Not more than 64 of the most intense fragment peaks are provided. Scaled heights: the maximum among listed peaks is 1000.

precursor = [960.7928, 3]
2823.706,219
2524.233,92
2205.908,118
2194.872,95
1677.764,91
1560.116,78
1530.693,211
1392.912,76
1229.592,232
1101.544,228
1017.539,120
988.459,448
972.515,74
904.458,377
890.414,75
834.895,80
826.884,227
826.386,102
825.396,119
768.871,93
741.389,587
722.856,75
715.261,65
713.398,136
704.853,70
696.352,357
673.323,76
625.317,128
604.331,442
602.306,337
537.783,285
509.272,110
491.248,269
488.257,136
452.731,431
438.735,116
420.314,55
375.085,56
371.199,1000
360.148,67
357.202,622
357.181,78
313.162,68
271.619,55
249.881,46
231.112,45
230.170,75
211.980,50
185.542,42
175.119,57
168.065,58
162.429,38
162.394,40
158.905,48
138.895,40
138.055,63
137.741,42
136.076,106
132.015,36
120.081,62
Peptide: (tmt)-TC(cam)LHYLGEFGEDQIYEAHQQGR (0.99)
Modified residues: a TMT 6/10/11-plex tag on the N-terminus and carbamidomethylation on C2 | Molecular formula: C123[13C]4H187N34[15N]O40S | Calculated monoisotopic mass: 2879.3500 Da | Precursor error: +2.3 ppm | Matched intensity: 69% | Backbone bonds with an ion: 17 of 21 | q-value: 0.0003 | Protein: Marginal zone B- and B1-cell-specific protein (MZB1, Q8WU39) | Location: 142-163 | Protein's organism: Homo sapiens | Neutral mass: 2879.357 Da | Order not fixed by the main ion series: T1-C2, G10-E11, Q19-G21
Assignments: b4++ at 371.20 | b4 at 741.39 | y8 at 988.46 | b3 at 604.33 | b5++ at 452.73 | b5 at 904.46 | y6 at 696.35 | b8++ at 602.31 | b7++ at 537.78 | b2 at 491.25 | y10 at 1229.59 | y9 at 1101.54 | y13 at 1530.69 | a4 at 713.40 | y4 at 488.26 | y5 at 625.32 | b6 at 1017.54 | y7 at 825.40 | b6++ at 509.27 | immonium Y at 136.08 | b12++ at 826.39 | b11++ at 768.87 | y14 at 1677.76 | b13++ at 890.41 | whole tag at 230.17 | y5++ at 313.16 | immonium F at 120.08 | y1 at 175.12

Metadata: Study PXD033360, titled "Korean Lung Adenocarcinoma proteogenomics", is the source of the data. The sample was obtained from Homo sapiens. Experimental condition: material: lung tissue; clinical group: never-smoker lung adenocarcinoma without EGFR or ALK alteration; extract: tryptic peptides, high-pH reversed-phase fraction, global proteome; fraction: 12. Digestion of the proteins employed trypsin. Instrument = Q Exactive; fragmentation = HCD.